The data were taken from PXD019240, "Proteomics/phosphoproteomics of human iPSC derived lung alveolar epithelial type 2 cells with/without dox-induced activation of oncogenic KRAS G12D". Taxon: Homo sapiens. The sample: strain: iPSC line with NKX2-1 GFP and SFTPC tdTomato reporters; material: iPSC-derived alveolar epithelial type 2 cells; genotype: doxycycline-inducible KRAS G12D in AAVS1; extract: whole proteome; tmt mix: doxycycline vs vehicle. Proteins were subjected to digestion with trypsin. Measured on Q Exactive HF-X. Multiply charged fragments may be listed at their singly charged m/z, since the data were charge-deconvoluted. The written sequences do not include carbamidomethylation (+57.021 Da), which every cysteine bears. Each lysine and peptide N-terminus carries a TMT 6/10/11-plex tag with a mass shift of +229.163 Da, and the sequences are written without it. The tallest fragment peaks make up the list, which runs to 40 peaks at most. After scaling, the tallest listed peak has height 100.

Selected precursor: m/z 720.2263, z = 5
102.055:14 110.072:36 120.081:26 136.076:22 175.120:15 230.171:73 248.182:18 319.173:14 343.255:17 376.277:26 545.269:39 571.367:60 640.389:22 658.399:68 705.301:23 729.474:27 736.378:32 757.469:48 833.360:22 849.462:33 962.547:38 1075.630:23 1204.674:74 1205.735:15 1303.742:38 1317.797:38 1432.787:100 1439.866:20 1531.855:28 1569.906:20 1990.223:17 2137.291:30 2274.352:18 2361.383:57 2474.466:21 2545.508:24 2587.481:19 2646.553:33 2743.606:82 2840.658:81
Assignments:
376.277	y1 +K
1990.223	y11
2137.291	y12 +F
2274.352	y13 +H
2361.383	y14 +S
2474.466	y15 +I
2545.508	y16 +A
2646.553	y17 +T
2743.606	y18 +P
2840.658	y19 +P
343.255	b1 +L
571.367	b3 +LD
658.399	b4 +S
757.469	b5 +V
640.389	b4-H2O
729.474	a5
102.055	imm. E
110.072	imm. H
120.081	imm. F
230.171	intact tag
Suggested sequence: LLDSVPPTAISHFKQSAEKLIEEK, probability 99%
Mods: only the fixed ones
Monoisotopic mass: 3596.1001 Da
Precursor error: -1.4 ppm
Precursor neutral mass: 3596.095 Da
Stretches of unproven order: L2-D3, K14-E23